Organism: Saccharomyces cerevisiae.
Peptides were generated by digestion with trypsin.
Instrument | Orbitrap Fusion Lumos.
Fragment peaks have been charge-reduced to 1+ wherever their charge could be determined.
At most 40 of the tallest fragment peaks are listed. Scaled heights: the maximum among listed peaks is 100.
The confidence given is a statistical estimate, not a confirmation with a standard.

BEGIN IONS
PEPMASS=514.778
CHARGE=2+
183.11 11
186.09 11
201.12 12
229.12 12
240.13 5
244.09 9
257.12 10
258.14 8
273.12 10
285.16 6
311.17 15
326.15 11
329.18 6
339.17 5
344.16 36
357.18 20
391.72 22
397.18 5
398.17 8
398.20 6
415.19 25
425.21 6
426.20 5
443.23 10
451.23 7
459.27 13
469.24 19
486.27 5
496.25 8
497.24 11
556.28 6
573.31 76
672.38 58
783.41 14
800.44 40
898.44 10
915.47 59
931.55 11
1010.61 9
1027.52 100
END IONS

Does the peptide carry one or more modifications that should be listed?
Negative.

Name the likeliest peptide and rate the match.
IDQVNGNIR, probability 99%

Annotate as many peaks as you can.
201.12 [a2] | 229.12 [b2] | 244.09 [internal DQ] | 285.16 [internal GNI] | 329.18 [a3] | 339.17 [b3-H2O] | 357.18 [b3] | 459.27 [y4] | 556.28 [y5-NH3] | 573.31 [y5] | 672.38 [y6] | 783.41 [y7-NH3] | 800.44 [y7] | 898.44 [y8-NH3] | 915.47 [y8]

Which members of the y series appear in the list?
y4, y5, y6, y7 and y8.

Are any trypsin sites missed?
The peptide contains none.

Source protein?
Structural maintenance of chromosomes protein 3 (SMC3, P47037), residues 719 to 727.